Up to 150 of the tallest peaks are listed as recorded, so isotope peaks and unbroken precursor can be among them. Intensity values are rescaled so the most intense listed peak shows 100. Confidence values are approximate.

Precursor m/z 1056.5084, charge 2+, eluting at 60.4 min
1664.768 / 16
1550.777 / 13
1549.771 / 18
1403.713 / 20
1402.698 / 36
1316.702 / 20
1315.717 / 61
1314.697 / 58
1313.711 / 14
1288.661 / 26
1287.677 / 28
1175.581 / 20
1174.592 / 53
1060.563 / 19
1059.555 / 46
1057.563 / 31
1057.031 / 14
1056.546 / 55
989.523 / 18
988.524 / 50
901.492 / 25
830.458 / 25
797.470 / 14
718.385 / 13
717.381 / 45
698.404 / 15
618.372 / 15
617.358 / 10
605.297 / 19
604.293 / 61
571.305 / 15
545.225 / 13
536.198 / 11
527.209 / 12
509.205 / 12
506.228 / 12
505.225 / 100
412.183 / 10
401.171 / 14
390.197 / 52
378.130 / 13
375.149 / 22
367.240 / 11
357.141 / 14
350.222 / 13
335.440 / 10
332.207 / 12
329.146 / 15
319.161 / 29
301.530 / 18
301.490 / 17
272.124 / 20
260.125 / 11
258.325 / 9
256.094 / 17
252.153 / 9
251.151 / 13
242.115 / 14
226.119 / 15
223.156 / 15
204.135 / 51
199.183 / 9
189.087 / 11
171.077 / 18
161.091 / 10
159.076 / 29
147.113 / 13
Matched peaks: 147.113 = y1 | 159.076 = internal TG | 161.091 = a2 | 171.077 = b2-H2O | 189.087 = b2 | 204.135 = y2 | 242.115 = internal TTG-H2O | 260.125 = internal TTG | 272.124 = b3-H2O | 319.161 = y3 | 329.146 = b4-H2O | 375.149 = internal TGTD | 378.130 = internal DFD | 390.197 = y4 | 505.225 = y5 | 506.228 = y5 M+1 | 545.225 = b6-H2O | 604.293 = y6 | 605.297 = y6 M+1 | 717.381 = y7 | 718.385 = y7 M+1 | 830.458 = y8 | 901.492 = y9 | 988.524 = y10 | 989.523 = y10 M+1 | 1059.555 = y11 | 1060.563 = y11 M+1 | 1174.592 = y12 | 1287.677 = y13 | 1402.698 = y14 | 1403.713 = y14 M+1 | 1549.771 = y15 | 1550.777 = y15 M+1
Assignment: STTGTDFDLDASALLVDAN[+0.9840]GK
Posterior probability: 99%
Lower-ranked matches: none in contention
PTMs: deamidation on N19 | Theoretical neutral mass: 2110.9906 Da | Mass error: +5.5 ppm | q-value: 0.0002 | Species: Streptomyces peucetius | Stretches of unproven order: S1-T2, T3-D6

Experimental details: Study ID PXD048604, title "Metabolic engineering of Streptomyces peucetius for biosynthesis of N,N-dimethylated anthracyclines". Origin (species): Streptomyces peucetius subsp. caesius. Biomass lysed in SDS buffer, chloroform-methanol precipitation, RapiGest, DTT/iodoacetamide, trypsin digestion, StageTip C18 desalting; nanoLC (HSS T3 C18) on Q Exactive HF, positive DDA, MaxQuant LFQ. Proteins were subjected to digestion with trypsin. Instrument: Q Exactive HF, HCD.